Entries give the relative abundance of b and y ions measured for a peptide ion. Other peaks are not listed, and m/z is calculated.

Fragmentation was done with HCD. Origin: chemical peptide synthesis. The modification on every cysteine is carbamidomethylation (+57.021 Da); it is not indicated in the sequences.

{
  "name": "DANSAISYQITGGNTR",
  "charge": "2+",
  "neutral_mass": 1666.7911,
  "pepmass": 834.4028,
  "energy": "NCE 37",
  "productMz": [175.119,187.071,276.167,301.114,388.146,390.210,447.231,459.183,504.252,505.257,572.267,605.300,718.384,846.443,1009.506,1096.538,1209.622,1280.659,1367.691],
  "rel_int": [0.116,0.133,0.046,0.113,0.097,0.025,0.060,0.100,0.190,0.011,0.025,0.355,0.242,0.284,0.308,1.000,0.469,0.145,0.084],
  "ion": ["y1","b2","y2","b3","b4","y3","y4","b5","y5","y9²⁺","b6","y6","y7","y8","y9","y10","y11","y12","y13"]
}

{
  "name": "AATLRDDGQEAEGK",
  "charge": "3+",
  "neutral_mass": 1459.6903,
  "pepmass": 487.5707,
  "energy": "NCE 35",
  "productMz": [143.081,147.113,204.134,244.129,333.177,400.698,404.214,533.257,552.749,609.291,659.815,695.334,718.337,743.368,800.390,928.448],
  "rel_int": [0.245,0.153,0.482,0.053,0.146,0.047,0.219,0.216,0.068,0.185,1.000,0.300,0.081,0.027,0.062,0.040],
  "ion": ["b2","y1","y2","b3","y3","b8²⁺","y4","y5","y10²⁺","y11²⁺","y12²⁺","y13²⁺","y7","b7","b8","b9"]
}

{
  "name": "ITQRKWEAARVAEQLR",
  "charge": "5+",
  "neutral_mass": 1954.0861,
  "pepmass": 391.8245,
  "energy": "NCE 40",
  "productMz": [175.119,215.139,288.203,414.235,416.262,436.259,471.778,499.299,507.296,538.306,545.304,571.817,580.992,616.341,664.857,715.410,728.905],
  "rel_int": [1.000,0.040,0.277,0.051,0.171,0.039,0.132,0.072,0.475,0.095,0.150,0.394,0.113,0.272,0.151,0.194,0.048],
  "ion": ["y1","b2","y2","b10³⁺","y3","y7²⁺","y8²⁺","b4","y9²⁺","y13³⁺","y4","y10²⁺","y14³⁺","y5","y11²⁺","y6","y12²⁺"]
}

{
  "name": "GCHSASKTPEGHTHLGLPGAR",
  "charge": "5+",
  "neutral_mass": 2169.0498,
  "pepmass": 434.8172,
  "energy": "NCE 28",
  "productMz": [175.119,200.619,218.059,246.156,303.178,355.118,364.661,372.540,400.230,415.185,442.150,447.906,496.553,528.232,534.248,553.255,570.336,590.950,600.219,671.355,675.796,728.314,744.326,829.379],
  "rel_int": [0.083,0.735,0.038,0.040,0.426,0.051,0.017,0.016,1.000,0.276,0.027,0.019,0.269,0.029,0.072,0.619,0.049,0.044,0.022,0.026,0.061,0.033,0.092,0.120],
  "ion": ["y1","y4²⁺","b2","y2","y3","b3","b7²⁺","y11³⁺","y4","b8²⁺","b4","y13³⁺","b14³⁺","b10²⁺","b15³⁺","b16³⁺","y6","b17³⁺","b6","y13²⁺","b13²⁺","b7","b14²⁺","b16²⁺"]
}

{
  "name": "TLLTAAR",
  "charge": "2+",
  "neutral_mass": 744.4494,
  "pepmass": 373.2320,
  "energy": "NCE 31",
  "productMz": [175.119,215.139,246.156,266.166,317.193,328.223,418.241,531.325,644.409],
  "rel_int": [0.175,0.262,0.025,0.002,0.098,0.007,0.445,1.000,0.045],
  "ion": ["y1","b2","y2","y5²⁺","y3","b3","y4","y5","y6"]
}

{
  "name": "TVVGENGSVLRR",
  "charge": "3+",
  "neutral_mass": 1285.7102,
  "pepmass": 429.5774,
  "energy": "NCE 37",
  "productMz": [175.119,201.123,315.706,331.220,344.217,401.238,465.759,486.256,494.270,543.804,687.426,801.469,930.512,987.533],
  "rel_int": [1.000,0.287,0.020,0.033,0.042,0.247,0.059,0.043,0.432,0.738,0.040,0.041,0.079,0.030],
  "ion": ["y1","b2","y5²⁺","y2","y6²⁺","y7²⁺","y8²⁺","b5","y9²⁺","y10²⁺","y6","y7","y8","y9"]
}

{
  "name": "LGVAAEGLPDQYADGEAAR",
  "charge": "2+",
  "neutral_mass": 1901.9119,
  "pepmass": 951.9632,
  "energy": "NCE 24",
  "productMz": [171.113,175.119,246.156,270.181,317.193,341.218,412.255,446.236,503.257,541.298,596.765,598.320,618.284,653.307,689.321,711.404,746.339,781.858,817.376,852.385,866.910,923.483,980.443,1051.542,1095.470,1192.523,1214.605,1305.607,1362.628,1400.669,1491.671,1562.708,1586.733,1633.745],
  "rel_int": [0.014,0.024,0.018,0.060,0.046,0.075,0.076,0.010,0.105,0.104,0.045,0.133,0.039,0.013,0.061,0.274,0.005,0.024,0.019,0.045,0.010,0.011,0.051,0.009,0.025,1.000,0.009,0.058,0.208,0.008,0.084,0.048,0.006,0.014],
  "ion": ["b2","y1","y2","b3","y3","b4","b5","y4","y5","b6","y11²⁺","b7","y6","y12²⁺","y7","b8","y14²⁺","y15²⁺","y16²⁺","y8","y17²⁺","b10","y9","b11","y10","y11","b12","y12","y13","b14","y14","y15","b16","y16"]
}

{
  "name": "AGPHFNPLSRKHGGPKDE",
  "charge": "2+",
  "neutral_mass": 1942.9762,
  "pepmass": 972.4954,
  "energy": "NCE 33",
  "productMz": [226.119,363.178,391.182,488.235,510.246,545.257,602.278,624.289,660.855,700.371,717.876,721.342,728.881,739.337,777.408,791.410,834.426,841.455,859.940,867.432,898.969,908.466,921.458,936.977,1023.533,1077.559,1110.565,1205.654,1223.649,1320.702,1342.713,1399.734,1434.745,1456.756,1581.813,1718.872],
  "rel_int": [0.079,0.731,0.086,0.274,0.705,0.254,0.699,0.770,0.032,0.031,0.058,0.126,0.107,0.473,0.100,0.157,0.090,0.435,0.115,0.157,0.892,0.721,0.052,0.194,0.100,0.133,0.180,0.369,0.095,1.000,0.326,0.081,0.677,0.104,0.307,0.062],
  "ion": ["b3","b4","y3","y4","b5","y5","y6","b6","y12²⁺","b13²⁺","y13²⁺","b7","b14²⁺","y7","b15²⁺","y14²⁺","b8","b16²⁺","y15²⁺","y8","b17²⁺","y16²⁺","b9","y17²⁺","y9","b10","y10","b11","y11","y12","b12","b13","y13","b14","y14","y15"]
}

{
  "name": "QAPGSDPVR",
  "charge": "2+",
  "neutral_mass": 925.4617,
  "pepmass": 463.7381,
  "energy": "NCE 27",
  "productMz": [175.119,200.103,297.156,364.190,371.240,399.709,486.267,573.299,630.321,727.373,798.410],
  "rel_int": [0.035,0.147,0.008,1.000,0.214,0.019,0.041,0.045,0.132,0.677,0.010],
  "ion": ["y1","b2","b3","y7²⁺","y3","y8²⁺","y4","y5","y6","y7","y8"]
}